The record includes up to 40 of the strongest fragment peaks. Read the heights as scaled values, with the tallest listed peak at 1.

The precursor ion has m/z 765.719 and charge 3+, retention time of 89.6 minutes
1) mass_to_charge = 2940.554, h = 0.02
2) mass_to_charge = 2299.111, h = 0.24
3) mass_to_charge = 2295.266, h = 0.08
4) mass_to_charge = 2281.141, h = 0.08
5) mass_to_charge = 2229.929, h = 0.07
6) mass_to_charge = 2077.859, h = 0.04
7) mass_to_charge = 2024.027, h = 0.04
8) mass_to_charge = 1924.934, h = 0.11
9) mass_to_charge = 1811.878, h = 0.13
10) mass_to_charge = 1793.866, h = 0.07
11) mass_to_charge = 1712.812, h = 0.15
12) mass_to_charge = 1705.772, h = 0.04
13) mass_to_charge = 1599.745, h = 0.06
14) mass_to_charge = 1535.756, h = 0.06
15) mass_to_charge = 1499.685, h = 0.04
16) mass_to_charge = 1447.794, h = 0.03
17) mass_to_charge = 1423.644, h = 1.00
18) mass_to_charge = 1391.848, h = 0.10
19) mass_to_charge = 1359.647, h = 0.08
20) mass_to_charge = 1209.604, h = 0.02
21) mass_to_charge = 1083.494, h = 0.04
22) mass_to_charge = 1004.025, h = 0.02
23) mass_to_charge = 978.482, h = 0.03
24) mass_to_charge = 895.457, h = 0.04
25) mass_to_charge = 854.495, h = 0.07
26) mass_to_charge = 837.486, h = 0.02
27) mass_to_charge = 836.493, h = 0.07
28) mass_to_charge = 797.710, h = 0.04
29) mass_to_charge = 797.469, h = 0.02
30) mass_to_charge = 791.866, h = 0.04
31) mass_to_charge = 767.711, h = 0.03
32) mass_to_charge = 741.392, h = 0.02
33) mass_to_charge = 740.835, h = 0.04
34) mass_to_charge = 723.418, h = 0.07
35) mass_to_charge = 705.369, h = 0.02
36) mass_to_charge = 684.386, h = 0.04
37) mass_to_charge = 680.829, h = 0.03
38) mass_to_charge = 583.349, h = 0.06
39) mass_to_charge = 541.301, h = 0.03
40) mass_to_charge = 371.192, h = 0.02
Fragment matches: 1083.494 y10 | 1599.745 y14 | 1712.812 y15 | 1811.878 y16 | 1924.934 y17 | 2024.027 y18 | 371.192 b4 | 583.349 b6 | 797.469 b8 | 854.495 b9 | 1423.644 y12-H2O | 740.835 y13-H2O++ | 791.866 y14-NH3++ | 1793.866 y16-H2O | 1004.025 y18-NH3++ | 836.493 b9-H2O
Assignment: GDVVIVLTGW(+15.99)RP(+15.99)GSGFTNTMR
Assignment confidence: very weak
Lower-ranked matches: GDVVIVLTGW(+15.99)RPGSGFTNTM(+15.99)R [very weak]
Too few site-determining ions to place the modification firmly.
Observed mass: 2294.135 Da

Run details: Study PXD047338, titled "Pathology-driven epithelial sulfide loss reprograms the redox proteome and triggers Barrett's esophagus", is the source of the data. This sample is of Homo sapiens origin. Proteins were digested with trypsin. Measurements were performed with timsTOF Pro 2 as the instrument.